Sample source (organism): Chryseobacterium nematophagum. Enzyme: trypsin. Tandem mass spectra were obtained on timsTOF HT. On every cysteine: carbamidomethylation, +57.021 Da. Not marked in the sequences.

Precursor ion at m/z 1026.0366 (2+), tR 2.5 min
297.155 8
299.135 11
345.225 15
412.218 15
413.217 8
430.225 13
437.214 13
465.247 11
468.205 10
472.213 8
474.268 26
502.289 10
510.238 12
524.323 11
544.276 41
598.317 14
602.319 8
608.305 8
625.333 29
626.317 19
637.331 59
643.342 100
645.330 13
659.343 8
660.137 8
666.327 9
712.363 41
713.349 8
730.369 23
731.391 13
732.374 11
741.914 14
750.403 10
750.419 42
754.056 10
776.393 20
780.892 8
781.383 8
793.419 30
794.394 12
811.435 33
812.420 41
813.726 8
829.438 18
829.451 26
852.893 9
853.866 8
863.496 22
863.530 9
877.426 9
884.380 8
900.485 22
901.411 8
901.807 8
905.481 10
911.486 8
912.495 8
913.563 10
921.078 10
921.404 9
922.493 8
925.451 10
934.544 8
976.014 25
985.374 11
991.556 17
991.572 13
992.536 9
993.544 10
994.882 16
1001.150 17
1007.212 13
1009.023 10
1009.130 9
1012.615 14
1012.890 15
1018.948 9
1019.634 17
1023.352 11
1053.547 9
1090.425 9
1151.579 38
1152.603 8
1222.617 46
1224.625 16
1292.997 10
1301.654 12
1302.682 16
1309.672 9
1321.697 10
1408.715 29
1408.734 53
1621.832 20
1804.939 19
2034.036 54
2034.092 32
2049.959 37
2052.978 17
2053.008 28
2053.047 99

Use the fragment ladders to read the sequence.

The precursor at m/z 1026.0366 with charge 2+ has a neutral mass of 2050.059 Da.

y series, C-terminal residue first, counted from water plus a proton (19.018):
y(n) 345.225: +326.207 = an open gap
y(n) 474.268: +129.043 = E
y(n) 637.331: +163.063 = Y
y(n) 750.419: +113.088 = L/I
y(n) 863.496: +113.077 = L/I
y(n) 934.544: +71.048 = A
y(n) 991.556: +57.012 = G
y(n) 1151.579: +160.023 = C(+57.02)
y(n) 1222.617: +71.038 = A
y(n) 1321.697: +99.080 = V
y(n) 1408.734: +87.037 = S
y(n) 1621.832: +213.098 = perhaps N + V (order unknown)
How far from the last y ion to MH+? 429.23 = an open gap

b series, read from the N-terminus, beginning at a proton (1.007):
b(n) 430.225: +429.218 = an open gap
b(n) 544.276: +114.051 = N
b(n) 643.342: +99.066 = V
b(n) 730.369: +87.027 = S
b(n) 829.438: +99.069 = V
b(n) 900.485: +71.047 = A
b(n) 1301.654: +401.169 = an open gap

Putting the steps together: <429.218>NVSVACGALLYE<326.207>. This is not a full sequence. L stands for leucine or isoleucine, which have the same mass.

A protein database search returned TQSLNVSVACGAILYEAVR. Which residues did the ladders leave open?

TQSL weighs 429.222, for the gap of 429.218.
AVR weighs 326.207, for the gap of 326.207.
The whole peptide comes to 2050.052 Da, against 2050.059 measured.

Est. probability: 0.99
Peak labels: 345.225 is y3 | 474.268 is y4 | 637.331 is y5 | 750.419 is y6 | 863.496 is y7 | 934.544 is y8 | 991.556 is y9 | 1151.579 is y10 | 1222.617 is y11 | 1321.697 is y12 | 1408.734 is y13 | 1621.832 is y15 | 811.435 is y15^2+ | 911.486 is y17^2+ | 430.225 is b4 | 544.276 is b5 | 643.342 is b6 | 730.369 is b7 | 829.438 is b8 | 900.485 is b9 | 1301.654 is b13 | 1804.939 is y17-NH3 | 299.135 is b3-H2O | 412.218 is b4-H2O | 625.333 is b6-H2O | 626.317 is b6-NH3 | 712.363 is b7-H2O | 713.349 is b7-NH3 | 812.420 is b8-NH3